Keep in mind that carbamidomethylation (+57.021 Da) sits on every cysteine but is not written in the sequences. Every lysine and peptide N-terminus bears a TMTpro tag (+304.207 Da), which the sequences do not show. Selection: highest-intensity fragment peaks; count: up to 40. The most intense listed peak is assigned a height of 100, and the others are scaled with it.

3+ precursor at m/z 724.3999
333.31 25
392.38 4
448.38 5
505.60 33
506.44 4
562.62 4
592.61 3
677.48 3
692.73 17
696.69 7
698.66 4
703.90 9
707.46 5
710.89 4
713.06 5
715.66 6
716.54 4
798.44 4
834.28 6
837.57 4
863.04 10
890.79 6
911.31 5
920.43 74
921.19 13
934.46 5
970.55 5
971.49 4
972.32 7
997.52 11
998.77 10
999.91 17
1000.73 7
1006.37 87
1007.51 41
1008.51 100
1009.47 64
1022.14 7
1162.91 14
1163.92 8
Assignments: y(3) at 333.31 | b(1) at 392.38 | y(4) at 448.38 | b(2) or y(6)++ at 505.60 | b(3) at 592.61 | y(10)++ at 696.69 | y(13)++ at 834.28 | b(6) at 837.57 | y(14)++ at 890.79 | b(12)++ at 920.43 | b(7) at 934.46 | b(13)++ at 970.55 | b(9) at 1162.91 | b(9) M+1 at 1163.92
ID: SISTSGPLDKEDTGR (prob. 0.99)
Formula: C79[13C]14H157N21[15N]4O33
Calculated mass: 2170.1727 Da
Explained intensity: 31%
Protein's organism: Homo sapiens
Residues the ladder does not order: T4-S5, L8-D9, K10-E11, G14-R15

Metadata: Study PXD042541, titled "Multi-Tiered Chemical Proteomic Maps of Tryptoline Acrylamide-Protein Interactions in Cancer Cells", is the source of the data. The sample under study is from Homo sapiens. Sample conditions: strain: Ramos; material: cells. Protein digestion was performed with trypsin. Ions fragmented via CID. MS2 resolution: low (0.5 m/z tolerance).